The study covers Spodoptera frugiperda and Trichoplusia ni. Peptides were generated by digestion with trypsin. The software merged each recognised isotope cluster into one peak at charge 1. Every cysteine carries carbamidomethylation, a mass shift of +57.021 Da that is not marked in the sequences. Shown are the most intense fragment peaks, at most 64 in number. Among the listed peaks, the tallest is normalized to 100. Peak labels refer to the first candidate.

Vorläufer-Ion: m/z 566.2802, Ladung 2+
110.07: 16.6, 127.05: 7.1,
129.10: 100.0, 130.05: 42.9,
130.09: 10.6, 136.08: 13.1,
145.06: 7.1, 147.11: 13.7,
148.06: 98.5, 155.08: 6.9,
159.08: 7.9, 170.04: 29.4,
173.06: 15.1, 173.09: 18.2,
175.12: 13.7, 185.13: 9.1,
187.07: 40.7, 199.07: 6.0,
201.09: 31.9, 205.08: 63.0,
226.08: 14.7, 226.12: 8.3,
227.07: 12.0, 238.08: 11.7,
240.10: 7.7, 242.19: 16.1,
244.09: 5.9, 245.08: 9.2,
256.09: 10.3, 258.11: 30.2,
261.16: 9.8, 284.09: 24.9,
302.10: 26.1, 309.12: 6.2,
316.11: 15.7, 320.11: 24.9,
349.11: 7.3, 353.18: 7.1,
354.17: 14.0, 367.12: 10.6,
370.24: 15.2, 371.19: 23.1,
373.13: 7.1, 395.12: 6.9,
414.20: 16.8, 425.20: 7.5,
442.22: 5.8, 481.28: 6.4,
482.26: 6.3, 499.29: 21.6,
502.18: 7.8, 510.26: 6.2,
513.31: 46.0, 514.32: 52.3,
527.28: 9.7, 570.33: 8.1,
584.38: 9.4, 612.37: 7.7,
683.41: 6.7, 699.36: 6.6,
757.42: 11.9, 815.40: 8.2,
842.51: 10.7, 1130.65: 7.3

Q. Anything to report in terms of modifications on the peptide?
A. No modification to report.

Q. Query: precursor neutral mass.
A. 1130.546 Da, the result of (m/z minus 1.00728) times 2.

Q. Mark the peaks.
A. 148.06 y1 +E | 205.08 y2 +G | 320.11 y3 +D | 242.19 b2 +IK | 370.24 b3 +Q | 499.29 b4 +E | 612.37 b5 +I | 683.41 b6 +A | 130.05 y1-H2O | 187.07 y2-H2O | 302.10 y3-H2O | 502.18 y5-H2O | 481.28 b4-H2O | 482.26 b4-NH3 | 584.38 a5 | 316.11 internal-AED | 353.18 internal-QEI-H2O | 371.19 internal-QEI | 373.13 internal-AEDG

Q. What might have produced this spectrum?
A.
* IKQEIAEDGE | 99%